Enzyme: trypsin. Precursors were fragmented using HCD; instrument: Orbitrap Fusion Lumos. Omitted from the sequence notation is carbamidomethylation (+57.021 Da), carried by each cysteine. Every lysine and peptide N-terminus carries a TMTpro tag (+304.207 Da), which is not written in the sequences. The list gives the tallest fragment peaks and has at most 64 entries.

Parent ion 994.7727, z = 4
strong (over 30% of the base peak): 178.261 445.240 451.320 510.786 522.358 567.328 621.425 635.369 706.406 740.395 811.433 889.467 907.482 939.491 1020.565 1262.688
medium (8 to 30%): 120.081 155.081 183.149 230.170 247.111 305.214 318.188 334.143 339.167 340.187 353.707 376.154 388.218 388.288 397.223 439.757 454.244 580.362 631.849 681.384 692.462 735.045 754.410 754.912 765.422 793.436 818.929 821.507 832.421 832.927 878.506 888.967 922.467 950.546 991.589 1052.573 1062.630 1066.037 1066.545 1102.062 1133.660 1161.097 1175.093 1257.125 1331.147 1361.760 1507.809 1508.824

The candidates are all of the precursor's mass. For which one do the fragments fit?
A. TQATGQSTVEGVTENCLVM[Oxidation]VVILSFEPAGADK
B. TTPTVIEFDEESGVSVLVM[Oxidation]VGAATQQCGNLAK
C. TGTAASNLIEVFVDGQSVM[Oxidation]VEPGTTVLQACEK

C, TGTAASNLIEVFVDGQSVM[Oxidation]VEPGTTVLQACEK. Match counts for b and y ions: 2 for A, 3 for B and 18 for C.

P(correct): 0.98
Peak identities: y1 +K (451.320); y2 +E (580.362); y3 +C (740.395); y4 +A (811.433); y5 +Q (939.491); y6 +L (1052.573); y11 (1507.809); y11 2+ (754.410); y12 2+ +E (818.929); b4 (635.369); b5 +A (706.406); b6 +S (793.436); b7 +N (907.482); b8 +L (1020.565); b9 +I (1133.660); b10 +E (1262.688); b11 +V (1361.760); b12 +F (1508.824); y5-NH3 (922.467); b7-H2O (889.467); int. PG (155.081); int. VM[Oxidation] (247.111); int. SVM[Oxidation] (334.143); int. M[Oxidation]VE (376.154); Imm-F (120.081); tag ion (305.214); y11 2+ isotope (754.912)